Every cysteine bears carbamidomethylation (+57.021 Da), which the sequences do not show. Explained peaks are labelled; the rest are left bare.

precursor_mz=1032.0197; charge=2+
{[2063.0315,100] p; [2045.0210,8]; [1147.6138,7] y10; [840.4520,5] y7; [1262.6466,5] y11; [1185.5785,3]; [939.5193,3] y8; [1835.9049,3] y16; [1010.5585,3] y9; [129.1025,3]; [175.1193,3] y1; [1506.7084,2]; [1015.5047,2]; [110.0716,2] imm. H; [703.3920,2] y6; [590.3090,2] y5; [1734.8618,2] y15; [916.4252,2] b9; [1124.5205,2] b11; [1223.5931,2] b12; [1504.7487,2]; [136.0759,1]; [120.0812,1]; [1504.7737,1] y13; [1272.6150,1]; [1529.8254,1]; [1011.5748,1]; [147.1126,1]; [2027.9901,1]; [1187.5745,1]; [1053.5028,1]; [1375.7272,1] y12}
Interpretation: AGVTTEEIDHAVHLACIAR
Probability correct: 99%
Modified residues: only the fixed ones
Chemical formula: C87H143N27O29S
Error: -0.8 ppm
Matched intensity: 82%
Backbone bonds with an ion: 12 of 18
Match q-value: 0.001
Precursor neutral mass: 2062.025 Da
Order not fixed by the main ion series: A1-V3, T5-E6, A15-A18

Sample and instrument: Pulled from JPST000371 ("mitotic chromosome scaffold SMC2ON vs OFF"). Taxon: Gallus gallus. Cleavage enzyme: trypsin. The mass spectrometer was LTQ Orbitrap Velos.